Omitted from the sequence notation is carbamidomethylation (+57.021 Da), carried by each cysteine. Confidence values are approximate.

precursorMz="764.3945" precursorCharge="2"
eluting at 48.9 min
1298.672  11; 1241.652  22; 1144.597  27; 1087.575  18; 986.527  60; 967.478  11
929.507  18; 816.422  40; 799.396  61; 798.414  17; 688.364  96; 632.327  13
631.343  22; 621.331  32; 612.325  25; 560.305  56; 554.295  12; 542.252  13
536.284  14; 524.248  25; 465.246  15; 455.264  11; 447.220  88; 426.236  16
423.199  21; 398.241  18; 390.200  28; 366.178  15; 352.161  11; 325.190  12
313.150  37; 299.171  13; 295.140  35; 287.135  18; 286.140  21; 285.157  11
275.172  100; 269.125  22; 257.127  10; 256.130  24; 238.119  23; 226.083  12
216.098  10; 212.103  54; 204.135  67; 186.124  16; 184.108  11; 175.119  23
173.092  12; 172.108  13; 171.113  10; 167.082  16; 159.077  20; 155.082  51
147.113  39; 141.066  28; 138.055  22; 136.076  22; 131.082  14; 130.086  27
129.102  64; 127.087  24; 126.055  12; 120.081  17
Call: GTAGPGTGIQGALGDAGK, probability 99%
Chemical formula: C63H106N20O24
Precursor error: +3.6 ppm
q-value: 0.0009
Measured neutral mass: 1526.774 Da
Order not fixed by the main ion series: G1-T2
Marked peaks: 127.087 -> int GP-CO | 129.102 -> y1-H2O+ | 130.086 -> y1-NH3+ | 131.082 -> a2+ | 141.066 -> b2-H2O+ | 147.113 -> y1+ | 155.082 -> int GP | 159.077 -> b2+ | 171.113 -> int GI | 173.092 -> int TA | 186.124 -> y2-H2O+ | 204.135 -> y2+ | 212.103 -> b3-H2O+ | 216.098 -> int GTG | 238.119 -> int PGT-H2O | 256.130 -> int PGT | 257.127 -> int QGA | 269.125 -> b4-H2O+ | 275.172 -> y3+ | 286.140 -> int LGD | 287.135 -> b4+ | 299.171 -> int GIQ | 313.150 -> int GPGT | 366.178 -> b5-H2O+ | 390.200 -> y4+ | 423.199 -> b6-H2O+ | 426.236 -> int PGTGI | 447.220 -> y5+ | 524.248 -> b7-H2O+ | 554.295 -> int PGTGIQ | 560.305 -> y6+ | 612.325 -> y14-H2O++ | 621.331 -> y14++ | 631.343 -> y7+ | 688.364 -> y8+ | 798.414 -> y9-H2O+ | 799.396 -> y9-NH3+ | 816.422 -> y9+ | 929.507 -> y10+ | 986.527 -> y11+ | 1087.575 -> y12+ | 1144.597 -> y13+ | 1241.652 -> y14+ | 1298.672 -> y15+

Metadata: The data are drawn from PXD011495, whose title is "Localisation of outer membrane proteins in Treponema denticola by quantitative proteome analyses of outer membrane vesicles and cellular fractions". Biological source: Treponema denticola ATCC 35405. Sample conditions: strain: ATCC 35405. Protein cleavage by trypsin. The instrument in this experiment was Q Exactive; ions were fragmented by HCD.